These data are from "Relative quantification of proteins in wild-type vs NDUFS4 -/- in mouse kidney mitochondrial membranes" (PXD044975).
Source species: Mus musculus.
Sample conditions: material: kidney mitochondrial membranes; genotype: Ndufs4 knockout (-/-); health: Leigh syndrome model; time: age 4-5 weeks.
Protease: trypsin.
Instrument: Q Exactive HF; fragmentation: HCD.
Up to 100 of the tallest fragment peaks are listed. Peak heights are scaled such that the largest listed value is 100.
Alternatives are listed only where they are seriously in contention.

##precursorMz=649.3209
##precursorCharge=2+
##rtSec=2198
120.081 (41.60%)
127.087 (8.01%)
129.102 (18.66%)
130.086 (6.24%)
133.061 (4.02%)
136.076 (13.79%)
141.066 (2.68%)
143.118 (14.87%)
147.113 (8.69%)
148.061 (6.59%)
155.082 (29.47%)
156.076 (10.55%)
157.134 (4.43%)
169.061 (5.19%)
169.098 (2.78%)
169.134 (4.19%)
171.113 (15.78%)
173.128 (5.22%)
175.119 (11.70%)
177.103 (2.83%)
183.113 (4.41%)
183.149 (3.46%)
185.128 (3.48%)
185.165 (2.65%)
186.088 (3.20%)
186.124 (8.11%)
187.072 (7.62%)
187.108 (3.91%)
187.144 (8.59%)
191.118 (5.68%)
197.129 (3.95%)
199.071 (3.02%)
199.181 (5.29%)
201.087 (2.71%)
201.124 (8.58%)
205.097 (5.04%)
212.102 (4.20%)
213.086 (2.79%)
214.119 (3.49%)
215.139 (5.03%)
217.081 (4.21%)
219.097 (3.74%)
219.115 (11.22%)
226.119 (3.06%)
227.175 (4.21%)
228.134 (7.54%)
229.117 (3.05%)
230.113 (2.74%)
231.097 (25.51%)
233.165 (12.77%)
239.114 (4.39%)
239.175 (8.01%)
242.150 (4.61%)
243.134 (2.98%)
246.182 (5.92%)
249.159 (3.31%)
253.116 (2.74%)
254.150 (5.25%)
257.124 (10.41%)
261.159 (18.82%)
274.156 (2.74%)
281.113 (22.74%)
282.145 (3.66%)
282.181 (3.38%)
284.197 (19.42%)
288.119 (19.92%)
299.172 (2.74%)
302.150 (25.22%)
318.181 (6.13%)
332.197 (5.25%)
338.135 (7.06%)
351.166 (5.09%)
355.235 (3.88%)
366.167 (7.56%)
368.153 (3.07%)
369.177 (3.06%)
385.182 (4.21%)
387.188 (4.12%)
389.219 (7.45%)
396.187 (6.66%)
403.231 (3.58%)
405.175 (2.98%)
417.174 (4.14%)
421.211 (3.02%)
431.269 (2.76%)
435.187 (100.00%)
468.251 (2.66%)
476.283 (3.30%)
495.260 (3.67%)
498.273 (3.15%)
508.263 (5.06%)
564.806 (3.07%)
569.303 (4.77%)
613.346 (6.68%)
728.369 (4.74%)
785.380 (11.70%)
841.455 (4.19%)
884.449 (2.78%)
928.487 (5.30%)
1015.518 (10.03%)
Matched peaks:
- y1 +H, 156.08
- y2 +T, 257.12
- y3 +Q, 385.18
- y4 +L, 498.27
- y5 +A, 569.30
- y7 +SE, 785.38
- y8 +V, 884.45
- b2 +EG, 187.07
- y2-H2O, 239.11
- y3-NH3, 368.15
- b2-H2O, 169.06
- b3-H2O, 282.15
- b4-H2O, 396.19
- b5-H2O, 495.26
Potential peptides:
1. EGLNVSEALQTH	90%
Modifications: none
Molecular formula: C54H88N16O21
Calculated monoisotopic mass: 1296.6310 Da
Intensity explained: 10%
Bonds covered: 8 of 11
Source protein: Solute carrier family 12 member 3 (Slc12a3, P59158)
Position in protein: 776-787
Cleavage: one end was not made by the enzyme
Order taken from the database: E1-G2, L3-N4, S6-E7